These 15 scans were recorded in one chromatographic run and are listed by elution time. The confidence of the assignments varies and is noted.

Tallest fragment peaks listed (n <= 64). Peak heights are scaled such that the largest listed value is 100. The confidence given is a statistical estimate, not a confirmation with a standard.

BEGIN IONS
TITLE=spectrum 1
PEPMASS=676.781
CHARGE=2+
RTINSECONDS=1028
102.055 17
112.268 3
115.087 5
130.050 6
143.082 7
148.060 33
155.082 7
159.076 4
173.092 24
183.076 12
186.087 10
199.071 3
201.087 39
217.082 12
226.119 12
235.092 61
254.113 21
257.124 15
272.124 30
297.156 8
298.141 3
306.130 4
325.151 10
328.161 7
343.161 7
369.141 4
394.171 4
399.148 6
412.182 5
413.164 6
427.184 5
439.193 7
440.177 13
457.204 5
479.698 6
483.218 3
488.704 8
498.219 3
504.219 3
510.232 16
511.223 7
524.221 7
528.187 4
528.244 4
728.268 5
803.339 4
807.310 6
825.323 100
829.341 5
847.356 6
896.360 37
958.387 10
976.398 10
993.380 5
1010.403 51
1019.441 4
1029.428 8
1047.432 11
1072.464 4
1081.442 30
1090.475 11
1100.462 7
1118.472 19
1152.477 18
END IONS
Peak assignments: {"y1 +E": 148.060, "y2 +S": 235.092, "y3 +A": 306.130, "y7": 728.268, "y8 +P": 825.323, "y9 +A": 896.360, "y10 +N": 1010.403, "y11 +A": 1081.442, "y12 +A": 1152.477, "b2 +EA": 201.087, "b3 +A": 272.124, "b4 +A": 343.161, "b5 +N": 457.204, "b6 +A": 528.244, "b9 +PAE(+21.98)": 847.356, "b10 +E": 976.398, "b11 +A": 1047.432, "b12 +A": 1118.472, "y1-H2O": 130.050, "y2-H2O": 217.082, "y8-H2O": 807.310, "y10-NH3": 993.380, "b2-H2O": 183.076, "b3-H2O": 254.113, "b4-H2O": 325.151, "b5-H2O": 439.193, "b5-NH3": 440.177, "b6-H2O": 510.232, "b9-H2O": 829.341, "b10-H2O": 958.387, "b11-H2O": 1029.428, "b12-H2O": 1100.462, "a1": 102.055, "a2": 173.092, "a11": 1019.441, "a12": 1090.475, "int(AA-CO)": 115.087, "int(AA)": 143.082, "int(AS)": 159.076, "int(AN)": 186.087, "int(AAN)": 257.124, "int(AAAN)": 328.161}
Putative IDs:
  EAAANAPAEEAASE + a sodium ion in place of a proton (+21.982 Da) (site open) (90%)
Protein's organism: Paracoccus denitrificans

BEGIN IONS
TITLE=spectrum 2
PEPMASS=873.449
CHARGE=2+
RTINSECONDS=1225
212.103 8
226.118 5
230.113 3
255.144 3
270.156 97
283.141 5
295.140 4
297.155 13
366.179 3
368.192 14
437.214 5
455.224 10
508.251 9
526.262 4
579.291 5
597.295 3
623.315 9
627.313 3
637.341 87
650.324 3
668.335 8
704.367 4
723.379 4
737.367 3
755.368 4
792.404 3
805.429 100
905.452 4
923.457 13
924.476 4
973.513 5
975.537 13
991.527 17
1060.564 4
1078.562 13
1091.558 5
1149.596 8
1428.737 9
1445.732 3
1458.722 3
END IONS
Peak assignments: {"y10": 991.527, "y11 +S": 1078.562, "y12 +A": 1149.596, "y15 +PQA": 1445.732, "y15^2+": 723.379, "b3 +AAS": 230.113, "b6 +APQ": 526.262, "b7 +A": 597.295, "b8 +A": 668.335, "b9 +S": 755.368, "b11 +PA": 923.457, "b13 +PA": 1091.558, "y2-NH3": 255.144, "y11-H2O": 1060.564, "y15-NH3": 1428.737, "b3-H2O": 212.103, "b4-H2O": 283.141, "b6-H2O": 508.251, "b7-H2O": 579.291, "b8-H2O": 650.324, "b11-H2O": 905.452, "int(APQ)": 297.155, "int(APQA)": 368.192, "int(PQAAS)": 455.224}
Putative IDs:
  AASAPQAASPAPAP(+15.99)AQAPR (40%)
  AASAPQAASPAP(+15.99)APAQAPR (20%)
  AASAPQAASPAPAPAQAP(+15.99)R (10%)

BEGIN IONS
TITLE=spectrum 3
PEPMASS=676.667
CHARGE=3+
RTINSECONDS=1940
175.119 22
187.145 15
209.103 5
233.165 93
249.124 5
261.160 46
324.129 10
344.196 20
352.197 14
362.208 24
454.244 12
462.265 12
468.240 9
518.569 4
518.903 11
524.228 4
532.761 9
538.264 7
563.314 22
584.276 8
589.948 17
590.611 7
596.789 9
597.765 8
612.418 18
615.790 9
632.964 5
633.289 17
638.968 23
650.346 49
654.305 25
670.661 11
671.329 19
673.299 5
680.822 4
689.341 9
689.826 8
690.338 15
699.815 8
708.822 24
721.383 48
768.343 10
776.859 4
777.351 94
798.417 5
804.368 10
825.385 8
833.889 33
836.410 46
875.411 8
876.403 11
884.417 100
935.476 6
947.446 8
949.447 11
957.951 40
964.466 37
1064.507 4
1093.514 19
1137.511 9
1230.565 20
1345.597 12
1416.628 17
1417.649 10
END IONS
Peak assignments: {"y1 +R": 175.119, "y4 +STV": 462.265, "y5 +T": 563.314, "y6 +S": 650.346, "y7 +A": 721.383, "y8 +N(+0.98)": 836.410, "y9 +Q": 964.466, "y10 +E": 1093.514, "y11 +H": 1230.565, "y11^2+": 615.790, "y12 +D": 1345.597, "y12^2+": 673.299, "y13 +A": 1416.628, "y13^2+": 708.822, "y14^2+ +H": 777.351, "y15^2+ +L": 833.889, "y16^2+ +T": 884.417, "y16^3+": 589.948, "y17^2+ +F": 957.951, "y17^3+": 638.968, "b2 +IF": 261.160, "b3 +T": 362.208, "b7": 798.417, "b8 +H": 935.476, "b8^2+": 468.240, "b9 +E": 1064.507, "b9^2+": 532.761, "b10^2+ +Q": 596.789, "b11^2+ +N(+0.98)": 654.305, "b12^2+ +A": 689.826, "y9-NH3": 947.446, "y13-H2O^2+": 699.815, "y14-H2O^2+": 768.343, "y15-NH3^2+": 825.385, "y16-H2O^2+": 875.411, "y17-NH3^2+": 949.447, "b3-H2O": 344.196, "b12-H2O^2+": 680.822, "a2": 233.165, "precursor-H2O^3+": 670.661, "int(HA)": 209.103, "int(FT)": 249.124, "int(HAD)": 324.129, "int(TLH)": 352.197}
Putative IDs:
  IFTLHADHEQN(+0.98)ASTSTVR (99%)
Monoisotopic mass: 2026.9708 Da
Cleavages seen: 15 of 17
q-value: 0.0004
Protein's organism: Paracoccus denitrificans

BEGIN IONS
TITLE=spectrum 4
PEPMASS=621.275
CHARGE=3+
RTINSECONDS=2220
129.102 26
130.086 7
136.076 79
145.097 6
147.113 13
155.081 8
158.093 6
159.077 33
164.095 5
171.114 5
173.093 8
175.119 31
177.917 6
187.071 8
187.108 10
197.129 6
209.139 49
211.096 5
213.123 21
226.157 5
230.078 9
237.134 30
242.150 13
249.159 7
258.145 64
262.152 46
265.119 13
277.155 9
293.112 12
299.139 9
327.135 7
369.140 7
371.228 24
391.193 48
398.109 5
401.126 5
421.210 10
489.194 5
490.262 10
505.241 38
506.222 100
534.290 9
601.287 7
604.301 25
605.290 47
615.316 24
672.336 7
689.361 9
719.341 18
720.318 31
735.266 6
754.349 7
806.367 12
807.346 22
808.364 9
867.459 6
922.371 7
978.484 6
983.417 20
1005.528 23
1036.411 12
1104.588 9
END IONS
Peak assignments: {"y1 +R": 175.119, "y2 +S": 262.152, "y3 +E": 391.193, "y4 +N(+0.98)": 506.222, "y5 +V": 605.290, "y6 +D": 720.318, "y7 +S": 807.346, "y8 +D": 922.371, "y9 +N": 1036.411, "b2 +TG": 159.077, "b3 +V": 258.145, "b4 +I": 371.228, "b5 +Y": 534.290, "y1-NH3": 158.093, "y4-NH3": 489.194, "int(ND)": 230.078, "int(IY-CO)": 249.159, "int(YE-CO)": 265.119, "int(IY)": 277.155, "int(YE)": 293.112, "int(YY-CO)": 299.139, "int(YY)": 327.135, "Y immonium": 136.076}
Putative IDs:
  TGVIYYENDSDVN(+0.98)ESR (99%)
Monoisotopic mass: 1860.8014 Da
Cleavages seen: 13 of 15
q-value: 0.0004
Protein's organism: Paracoccus denitrificans

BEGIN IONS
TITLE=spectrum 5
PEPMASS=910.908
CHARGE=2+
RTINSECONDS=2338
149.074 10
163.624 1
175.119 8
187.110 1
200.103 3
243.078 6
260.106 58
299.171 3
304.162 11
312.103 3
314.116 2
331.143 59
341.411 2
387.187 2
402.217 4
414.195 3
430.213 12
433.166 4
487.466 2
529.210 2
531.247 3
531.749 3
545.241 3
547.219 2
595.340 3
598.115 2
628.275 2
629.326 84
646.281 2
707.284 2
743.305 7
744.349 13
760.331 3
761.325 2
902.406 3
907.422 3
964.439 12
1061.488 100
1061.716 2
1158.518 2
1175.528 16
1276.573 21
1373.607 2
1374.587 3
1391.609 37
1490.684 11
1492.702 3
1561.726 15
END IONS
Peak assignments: -
Putative IDs: unidentified

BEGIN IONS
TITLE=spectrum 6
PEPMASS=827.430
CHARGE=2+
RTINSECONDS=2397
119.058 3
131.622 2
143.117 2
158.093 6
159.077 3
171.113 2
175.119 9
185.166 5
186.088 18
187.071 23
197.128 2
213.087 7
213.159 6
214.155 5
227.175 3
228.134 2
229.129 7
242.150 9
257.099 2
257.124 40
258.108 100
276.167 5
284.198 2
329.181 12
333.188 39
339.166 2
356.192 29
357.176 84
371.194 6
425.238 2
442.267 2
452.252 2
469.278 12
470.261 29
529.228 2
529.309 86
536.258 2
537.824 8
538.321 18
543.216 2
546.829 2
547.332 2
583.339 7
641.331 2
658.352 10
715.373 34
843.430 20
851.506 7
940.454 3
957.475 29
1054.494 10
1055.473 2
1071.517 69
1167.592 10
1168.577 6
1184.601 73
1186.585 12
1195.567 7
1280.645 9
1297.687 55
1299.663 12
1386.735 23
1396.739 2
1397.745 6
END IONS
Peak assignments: {"y1 +R": 175.119, "y2 +T": 276.167, "y3 +G": 333.188, "y5 +PV": 529.309, "y6 +E": 658.352, "y7 +G": 715.373, "y8 +Q": 843.430, "y9 +N": 957.475, "y10 +N": 1071.517, "y10^2+": 536.258, "y11 +L": 1184.601, "y12 +I": 1297.687, "b2 +N(+0.98)A": 187.071, "b3 +A": 258.108, "b4 +V": 357.176, "b5 +I": 470.261, "b6 +L": 583.339, "y1-NH3": 158.093, "y6-NH3": 641.331, "y9-NH3": 940.454, "y10-NH3": 1054.494, "b4-H2O": 339.166, "b5-H2O": 452.252, "a2": 159.077, "a4": 329.181, "a5": 442.267, "int(AV-CO)": 143.117, "int(AV)": 171.113, "int(VI-CO)": 185.166, "int(QG)": 186.088, "int(PV)": 197.128, "int(VI)": 213.159, "int(IL)": 227.175, "int(LN)": 228.134, "int(AAV)": 242.150, "int(AVI)": 284.198}
Putative IDs:
  N(+0.98)AAVILNNQGEPVGTR (95%)
Monoisotopic mass: 1652.8482 Da
Cleavages seen: 13 of 15
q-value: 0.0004
Protein's organism: Paracoccus denitrificans

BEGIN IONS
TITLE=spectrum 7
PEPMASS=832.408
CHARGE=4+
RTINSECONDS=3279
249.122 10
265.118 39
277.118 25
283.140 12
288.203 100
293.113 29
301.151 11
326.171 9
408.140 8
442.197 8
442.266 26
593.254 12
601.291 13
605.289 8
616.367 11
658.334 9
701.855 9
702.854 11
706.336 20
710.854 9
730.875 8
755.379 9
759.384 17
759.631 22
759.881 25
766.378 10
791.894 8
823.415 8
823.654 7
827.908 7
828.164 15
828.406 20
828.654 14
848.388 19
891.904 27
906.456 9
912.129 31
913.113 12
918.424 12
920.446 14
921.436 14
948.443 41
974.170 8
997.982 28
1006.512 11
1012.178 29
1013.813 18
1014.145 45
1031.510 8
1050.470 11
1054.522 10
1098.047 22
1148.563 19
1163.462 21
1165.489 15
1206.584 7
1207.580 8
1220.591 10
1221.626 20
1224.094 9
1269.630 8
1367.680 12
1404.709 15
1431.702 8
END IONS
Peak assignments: {"y2 +IR": 288.203, "y5 +SDD": 605.289, "y6 +T": 706.336, "y8 +SQ": 921.436, "y9 +E": 1050.470, "y10 +D": 1165.489, "y14^2+": 848.388, "y15^2+ +S": 891.904, "y16^2+ +L": 948.443, "y17^2+ +V": 997.982, "y18^2+ +L": 1054.522, "y19^2+ +S": 1098.047, "y20^2+ +T": 1148.563, "y22^2+ +EI": 1269.630, "y24^2+ +PV": 1367.680, "y24^3+": 912.129, "y27^3+ +N(+0.98)GK": 1012.178, "y27^4+": 759.384, "b2 +YE": 293.113, "b3 +N(+0.98)": 408.140, "b5 +GK": 593.254, "b8 +PVE": 918.424, "b9 +I": 1031.510, "b27^3+": 1013.813, "b11-H2O^2+": 601.291, "b12-NH3^2+": 658.334, "a2": 265.118, "precursor-H2O^4+": 827.908, "int(N(+0.98)GK)": 301.151, "int(PVE)": 326.171, "y27^4+ iso1": 759.631, "y27^4+ iso2": 759.881, "precursor-H2O^4+ iso1": 828.164, "b27^3+ iso1": 1014.145}
Putative IDs:
  YEN(+0.98)GKPVEITSLVLSHQHKDESQTSDDIR (98%)
Monoisotopic mass: 3325.6062 Da
Cleavages seen: 18 of 28
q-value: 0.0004
Protein's organism: Paracoccus denitrificans

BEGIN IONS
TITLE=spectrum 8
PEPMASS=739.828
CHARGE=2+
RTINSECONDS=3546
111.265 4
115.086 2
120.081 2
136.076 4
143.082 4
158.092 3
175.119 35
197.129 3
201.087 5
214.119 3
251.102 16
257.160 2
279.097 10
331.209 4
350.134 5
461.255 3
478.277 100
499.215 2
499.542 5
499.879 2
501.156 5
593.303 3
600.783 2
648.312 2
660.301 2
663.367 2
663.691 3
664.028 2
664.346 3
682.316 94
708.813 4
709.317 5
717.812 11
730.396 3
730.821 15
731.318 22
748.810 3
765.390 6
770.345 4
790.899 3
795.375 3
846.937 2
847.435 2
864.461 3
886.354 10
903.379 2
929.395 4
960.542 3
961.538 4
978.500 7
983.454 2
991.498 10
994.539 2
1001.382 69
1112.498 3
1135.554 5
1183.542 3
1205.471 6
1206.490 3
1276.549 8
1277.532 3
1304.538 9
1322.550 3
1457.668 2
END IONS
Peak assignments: -
Putative IDs: no peptide assigned

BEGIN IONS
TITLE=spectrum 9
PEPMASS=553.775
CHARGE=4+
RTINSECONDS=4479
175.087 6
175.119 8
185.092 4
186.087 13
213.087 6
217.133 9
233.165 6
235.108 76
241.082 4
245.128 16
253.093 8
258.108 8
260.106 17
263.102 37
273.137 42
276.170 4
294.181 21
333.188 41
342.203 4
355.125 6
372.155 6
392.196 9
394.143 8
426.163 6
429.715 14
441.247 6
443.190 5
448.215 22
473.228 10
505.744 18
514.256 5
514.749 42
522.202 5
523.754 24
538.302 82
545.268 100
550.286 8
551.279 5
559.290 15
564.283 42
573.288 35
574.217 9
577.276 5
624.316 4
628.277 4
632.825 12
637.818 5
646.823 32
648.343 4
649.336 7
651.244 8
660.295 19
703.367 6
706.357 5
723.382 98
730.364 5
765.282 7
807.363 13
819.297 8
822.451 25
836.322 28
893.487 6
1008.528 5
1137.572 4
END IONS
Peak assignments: {"y1 +R": 175.119, "y3 +TG": 333.188, "y4 +D": 448.215, "y5 +P": 545.268, "y5^2+": 273.137, "y6 +D": 660.295, "y7 +F": 807.363, "b2 +HN(+0.98)": 253.093, "b6": 730.364, "b7^2+ +Q": 429.715, "b8^2+ +S": 473.228, "b9^2+ +T": 523.754, "b10^2+ +V": 573.288, "b11^2+ +F": 646.823, "b12^2+ +L": 703.367, "b9-H2O^2+": 514.749, "b10-H2O^2+": 564.283, "b11-H2O^2+": 637.818, "int(DP-CO)": 185.092, "int(DP)": 213.087, "int(FD-CO)": 235.108, "int(FD)": 263.102, "int(N(+0.98)LI)": 342.203}
Putative IDs:
  HN(+0.98)LINHQSTVFLFDPDTGR (95%)
Monoisotopic mass: 2211.0709 Da
Cleavages seen: 13 of 18
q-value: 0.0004
Protein's organism: Paracoccus denitrificans

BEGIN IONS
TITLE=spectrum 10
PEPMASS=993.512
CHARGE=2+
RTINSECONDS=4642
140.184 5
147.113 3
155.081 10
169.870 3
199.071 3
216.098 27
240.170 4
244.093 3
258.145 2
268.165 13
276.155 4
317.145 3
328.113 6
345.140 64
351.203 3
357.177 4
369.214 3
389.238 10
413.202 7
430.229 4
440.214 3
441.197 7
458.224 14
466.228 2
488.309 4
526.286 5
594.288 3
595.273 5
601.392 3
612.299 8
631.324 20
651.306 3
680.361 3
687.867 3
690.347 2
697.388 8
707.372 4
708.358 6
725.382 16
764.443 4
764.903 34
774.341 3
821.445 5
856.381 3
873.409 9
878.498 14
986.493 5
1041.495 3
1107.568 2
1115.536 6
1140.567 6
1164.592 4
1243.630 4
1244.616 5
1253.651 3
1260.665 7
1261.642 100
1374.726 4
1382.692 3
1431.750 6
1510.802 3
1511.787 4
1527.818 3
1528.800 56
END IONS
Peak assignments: {"y1 +K": 147.113, "y2 +E": 276.155, "y3 +L": 389.238, "y4 +V": 488.309, "y5 +L": 601.392, "y7 +NY": 878.498, "y9 +NN(+0.98)": 1107.568, "y10 +G": 1164.592, "y11 +P": 1261.642, "y11^2+": 631.324, "y12 +L": 1374.726, "y12^2+": 687.867, "y13 +G": 1431.750, "y14 +P": 1528.800, "y14^2+": 764.903, "y15^2+ +L": 821.445, "b2 +TN": 216.098, "b3 +E": 345.140, "b4 +L": 458.224, "b6 +PG": 612.299, "b7 +L": 725.382, "y2-H2O": 258.145, "y11-H2O": 1243.630, "y11-NH3": 1244.616, "y14-H2O": 1510.802, "b2-NH3": 199.071, "b3-NH3": 328.113, "b4-H2O": 440.214, "b4-NH3": 441.197, "b6-H2O": 594.288, "b6-NH3": 595.273, "b7-H2O": 707.372, "b7-NH3": 708.358, "a3": 317.145, "a4": 430.229, "a7": 697.388, "int(PG)": 155.081, "int(NE)": 244.093, "int(LPG)": 268.165, "int(NEL)": 357.177}
Putative IDs:
  TNELPGLPGNN(+0.98)NYLVLEK (75%)
  TNELPGLPGN(+0.98)NNYLVLEK (20%)
Protein's organism: Paracoccus denitrificans

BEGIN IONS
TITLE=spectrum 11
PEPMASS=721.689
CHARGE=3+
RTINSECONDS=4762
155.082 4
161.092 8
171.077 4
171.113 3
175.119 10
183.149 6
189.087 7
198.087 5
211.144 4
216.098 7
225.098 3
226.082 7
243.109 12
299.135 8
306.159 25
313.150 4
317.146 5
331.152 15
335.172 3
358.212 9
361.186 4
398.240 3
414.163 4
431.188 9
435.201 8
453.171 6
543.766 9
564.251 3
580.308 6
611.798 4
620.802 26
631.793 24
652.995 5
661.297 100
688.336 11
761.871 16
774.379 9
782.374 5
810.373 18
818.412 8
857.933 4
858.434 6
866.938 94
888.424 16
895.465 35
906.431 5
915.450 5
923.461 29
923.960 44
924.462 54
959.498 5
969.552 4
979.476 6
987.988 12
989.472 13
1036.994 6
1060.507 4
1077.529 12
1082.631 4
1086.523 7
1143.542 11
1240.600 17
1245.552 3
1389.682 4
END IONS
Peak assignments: -
Putative IDs: not identified

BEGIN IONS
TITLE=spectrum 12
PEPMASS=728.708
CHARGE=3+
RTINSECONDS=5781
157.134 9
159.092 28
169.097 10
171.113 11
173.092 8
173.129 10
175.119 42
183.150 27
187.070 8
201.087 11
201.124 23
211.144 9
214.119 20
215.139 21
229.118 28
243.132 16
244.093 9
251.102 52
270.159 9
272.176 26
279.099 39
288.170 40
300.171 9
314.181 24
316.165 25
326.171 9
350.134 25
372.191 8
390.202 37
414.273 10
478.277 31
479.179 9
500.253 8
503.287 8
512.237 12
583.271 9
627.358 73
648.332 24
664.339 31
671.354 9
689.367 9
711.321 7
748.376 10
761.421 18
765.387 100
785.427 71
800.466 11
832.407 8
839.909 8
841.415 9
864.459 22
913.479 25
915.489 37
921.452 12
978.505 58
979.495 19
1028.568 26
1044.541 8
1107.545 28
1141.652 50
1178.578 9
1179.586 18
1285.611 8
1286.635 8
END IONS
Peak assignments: {"y1 +R": 175.119, "y5": 627.358, "y5^2+": 314.181, "y7 +GT": 785.427, "y8 +Q": 913.479, "y12": 1285.611, "y14^2+ +PI": 748.376, "y15^2+ +W": 841.415, "b2 +EL": 243.132, "b3 +F": 390.202, "b4 +L": 503.287, "b5 +W": 689.367, "y15-H2O^2+": 832.407, "b3-H2O": 372.191, "b5-H2O": 671.354, "a2": 215.139, "int(PIN(+0.98))": 326.171, "int(PIN(+0.98)AD)": 512.237, "int(PIN(+0.98)ADA)": 583.271, "W immonium": 159.092}
Putative IDs:
  ELFLWPIN(+0.98)ADAQGTPQQVR (95%)
Monoisotopic mass: 2183.1011 Da
Cleavages seen: 9 of 18
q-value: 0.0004
Protein's organism: Paracoccus denitrificans

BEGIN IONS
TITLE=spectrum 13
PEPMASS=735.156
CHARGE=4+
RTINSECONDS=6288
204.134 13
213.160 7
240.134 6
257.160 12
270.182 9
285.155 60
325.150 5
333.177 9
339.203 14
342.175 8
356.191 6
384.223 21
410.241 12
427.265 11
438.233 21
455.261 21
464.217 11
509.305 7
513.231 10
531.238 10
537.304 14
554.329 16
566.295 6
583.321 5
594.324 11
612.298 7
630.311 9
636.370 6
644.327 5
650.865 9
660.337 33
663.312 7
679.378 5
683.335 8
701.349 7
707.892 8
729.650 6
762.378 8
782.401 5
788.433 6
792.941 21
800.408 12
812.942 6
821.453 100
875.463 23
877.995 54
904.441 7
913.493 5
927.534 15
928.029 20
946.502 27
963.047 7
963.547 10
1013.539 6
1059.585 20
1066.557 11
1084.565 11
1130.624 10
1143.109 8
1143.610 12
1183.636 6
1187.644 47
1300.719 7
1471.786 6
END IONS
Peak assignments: {"y2 +GK": 204.134, "y3 +E": 333.177, "y4 +M": 464.217, "y6 +PV": 660.337, "y7 +K": 788.433, "y8 +S": 875.463, "y8^2+": 438.233, "y9 +A": 946.502, "y10 +L": 1059.585, "y11 +A": 1130.624, "y12 +G": 1187.644, "y12^2+": 594.324, "y13 +I": 1300.719, "y13^2+": 650.865, "y14^2+ +N": 707.892, "y15 +G": 1471.786, "y16^2+ +L": 792.941, "y17^2+ +G": 821.453, "y18^2+ +L": 877.995, "y19^2+ +V": 927.534, "y20^2+ +A": 963.047, "y24^2+": 1143.109, "b3 +GNL": 285.155, "b4 +V": 384.223, "b5 +A": 455.261, "b6 +V": 554.329, "b12": 1084.565, "b13 +V": 1183.636, "y17-NH3^2+": 812.942, "b6-NH3": 537.304, "b7-NH3": 636.370, "b12-H2O": 1066.557, "a3": 257.160, "a5": 427.265, "int(LV)": 213.160, "int(VAV)": 270.182, "int(GLGN)": 342.175, "int(NIGA)": 356.191, "y19^2+ iso1": 928.029, "y20^2+ iso1": 963.547, "y24^2+ iso1": 1143.610}
Putative IDs:
  GNLVAVVSN(+0.98)GTAVLGLGNIGALASKPVMEGK (90%)
Monoisotopic mass: 2936.6005 Da
Cleavages seen: 23 of 30
Protein's organism: Paracoccus denitrificans

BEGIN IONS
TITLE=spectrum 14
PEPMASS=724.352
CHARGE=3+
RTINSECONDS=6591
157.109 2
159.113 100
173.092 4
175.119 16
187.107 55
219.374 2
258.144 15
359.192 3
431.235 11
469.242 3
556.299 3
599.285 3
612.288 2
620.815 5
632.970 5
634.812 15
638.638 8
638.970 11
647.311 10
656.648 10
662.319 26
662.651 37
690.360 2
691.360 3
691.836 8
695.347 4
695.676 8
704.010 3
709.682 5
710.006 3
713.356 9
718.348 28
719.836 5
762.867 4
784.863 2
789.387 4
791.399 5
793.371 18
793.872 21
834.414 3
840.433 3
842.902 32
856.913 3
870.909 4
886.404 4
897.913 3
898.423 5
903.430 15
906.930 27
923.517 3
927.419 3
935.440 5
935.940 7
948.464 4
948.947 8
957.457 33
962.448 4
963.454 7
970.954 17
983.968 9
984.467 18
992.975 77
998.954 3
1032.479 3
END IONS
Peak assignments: {"y1 +R": 175.119, "y4 +QGA": 431.235, "y6 +SE": 647.311, "y7 +A": 718.348, "y8 +A": 789.387, "y9 +N": 903.430, "y14^2+": 719.836, "y15^2+ +F": 793.371, "y16^2+ +V": 842.902, "y17^2+ +Q": 906.930, "y18^2+ +T": 957.457, "y18^3+": 638.638, "y19^2+ +A": 992.975, "y19^3+": 662.319, "b2 +SV": 187.107, "b3 +A": 258.144, "b4 +T": 359.192, "y1-H2O": 157.109, "y9-NH3": 886.404, "y15-NH3^2+": 784.863, "y17-NH3^2+": 898.423, "y18-NH3^2+": 948.947, "y19-H2O^2+": 983.968, "y19-NH3^2+": 984.467, "b5-H2O": 469.242, "a2": 159.113, "int(AT)": 173.092, "y18^3+ iso1": 638.970, "y19^3+ iso1": 662.651, "y15^2+ iso1": 793.872}
Putative IDs:
  SVATQVFAALLENAASEQGAR plus a calcium ion in place of two protons (+37.947 Da), site not determined (90%)
Protein's organism: Paracoccus denitrificans

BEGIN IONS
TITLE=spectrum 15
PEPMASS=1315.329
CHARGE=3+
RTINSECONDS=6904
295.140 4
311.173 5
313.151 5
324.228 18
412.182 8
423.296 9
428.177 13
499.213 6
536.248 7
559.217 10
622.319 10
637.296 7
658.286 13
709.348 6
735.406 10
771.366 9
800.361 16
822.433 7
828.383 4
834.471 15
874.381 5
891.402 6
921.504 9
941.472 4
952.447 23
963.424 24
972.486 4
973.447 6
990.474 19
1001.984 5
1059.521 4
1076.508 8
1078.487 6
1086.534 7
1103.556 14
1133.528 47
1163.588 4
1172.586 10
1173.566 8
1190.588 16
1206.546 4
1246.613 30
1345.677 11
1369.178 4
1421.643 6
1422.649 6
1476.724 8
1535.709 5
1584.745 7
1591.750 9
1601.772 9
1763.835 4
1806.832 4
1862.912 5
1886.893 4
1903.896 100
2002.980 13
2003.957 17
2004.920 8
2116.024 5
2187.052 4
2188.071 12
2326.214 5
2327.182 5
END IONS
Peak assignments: {"y4": 536.248, "y5 +T": 637.296, "y6 +Y": 800.361, "y7 +Y": 963.424, "y8 +L": 1076.508, "y9 +G": 1133.528, "y10 +L": 1246.613, "y11 +V": 1345.677, "y12 +M": 1476.724, "y13 +D": 1591.750, "y15 +SQ": 1806.832, "y16 +P": 1903.896, "y16^2+": 952.447, "y17^2+ +V": 1001.984, "y18 +I": 2116.024, "y20^2+ +PI": 1163.588, "b8": 891.402, "b9 +V": 990.474, "b10 +L": 1103.556, "b11 +S": 1190.588, "b8-NH3": 874.381, "b9-NH3": 973.447, "b10-NH3": 1086.534, "b11-H2O": 1172.586, "b11-NH3": 1173.566, "int(PSQ-H2O)": 295.140, "int(PSQ)": 313.151, "int(PII)": 324.228, "int(PIIV)": 423.296, "int(PSQD)": 428.177, "int(PSQDM)": 559.217, "int(PSQDMV)": 658.286}
Putative IDs:
  VLMMSTNNVLSP(+15.99)ANGAPIIVPSQDMVLGLYYTTMER via the M+2 peak (90%)
  VLMMSTNNVLSPANGAP(+15.99)IIVPSQDMVLGLYYTTMER via the M+2 peak (10%)
Monoisotopic mass: 3940.9447 Da
Cleavages seen: 19 of 35
Protein's organism: Paracoccus denitrificans

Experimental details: The sample under study is from Paracoccus denitrificans SD1. The sample: material: cells. enzyme=trypsin. Acquisition: HCD on Orbitrap Exploris 480.